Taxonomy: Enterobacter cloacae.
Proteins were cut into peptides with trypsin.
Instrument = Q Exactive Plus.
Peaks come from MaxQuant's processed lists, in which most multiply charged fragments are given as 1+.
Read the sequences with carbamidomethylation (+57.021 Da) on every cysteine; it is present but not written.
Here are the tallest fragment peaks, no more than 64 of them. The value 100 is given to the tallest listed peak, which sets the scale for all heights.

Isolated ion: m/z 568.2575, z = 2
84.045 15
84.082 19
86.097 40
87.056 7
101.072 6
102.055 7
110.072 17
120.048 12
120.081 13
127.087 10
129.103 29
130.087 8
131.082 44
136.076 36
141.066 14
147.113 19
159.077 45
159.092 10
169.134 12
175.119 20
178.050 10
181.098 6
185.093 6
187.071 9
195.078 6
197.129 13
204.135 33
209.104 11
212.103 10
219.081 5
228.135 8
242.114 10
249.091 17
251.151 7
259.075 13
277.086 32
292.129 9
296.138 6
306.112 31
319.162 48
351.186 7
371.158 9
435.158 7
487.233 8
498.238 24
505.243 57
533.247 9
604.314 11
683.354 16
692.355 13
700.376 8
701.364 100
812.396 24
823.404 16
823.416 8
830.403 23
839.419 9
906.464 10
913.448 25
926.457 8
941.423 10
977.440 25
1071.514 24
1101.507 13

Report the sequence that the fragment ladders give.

Precursor at m/z 568.2575 and 2+, hence neutral mass 1134.500 Da.

y ladder from the C-terminus, baseline water + proton = 19.018:
y1 147.113: +128.095 = K
y2 204.135: +57.022 = G
y3 319.162: +115.027 = a mass that would fit D
y4 505.243: +186.081 = W
y5 604.314: +99.071 = V
y6 701.364: +97.050 = P
y7 830.403: +129.039 = E
y8 977.440: +147.037 = M(+15.99)
Whole peptide (MH+) minus the last y ion: 158.07 = possibly A + S, or G + T (order not shown)

For the b series, read from the N-terminus and start from a proton (1.007):
b2 159.077: +158.070 = possibly A + S, or G + T (order not shown)
b3 306.112: +147.035 = M(+15.99)
b4 435.158: +129.046 = E

Result: [gap 158.070]M[Oxidation]EPVW[gap 115.027]GK, incomplete where a mass is shown.

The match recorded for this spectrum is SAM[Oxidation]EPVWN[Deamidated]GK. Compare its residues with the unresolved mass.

SA accounts for the 158.070 gap (calc. 158.069).
N[Deamidated] accounts for the 115.027 gap (calc. 115.027).
Whole peptide: calculated 1134.502 Da, measured 1134.500.

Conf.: high
Peak labels: Imm-E-H2O (84.045), Imm-K-NH3 (84.082), Imm-E (102.055), y1-H2O (129.103), y1-NH3 (130.087), a2 (131.082), b2-H2O (141.066), y1 (147.113), b2 (159.077), Imm-W (159.092), int PV-CO (169.134), int PV (197.129), y2 (204.135), int AM[Oxidation] (219.081), b3-CH4SO (242.114), int M[Oxidation]E-CO (249.091), int M[Oxidation]E-H2O (259.075), int M[Oxidation]E (277.086), b3 (306.112), y3 (319.162), y6++ (351.186), b4-CH4SO (371.158), b4 (435.158), y4-H2O (487.233), int PVWN[Deamidated] (498.238), y4 (505.243), y5 (604.314), y6 (701.364), y7-H2O (812.396), y7 (830.403), y8-CH4SO (913.448), y8 (977.440)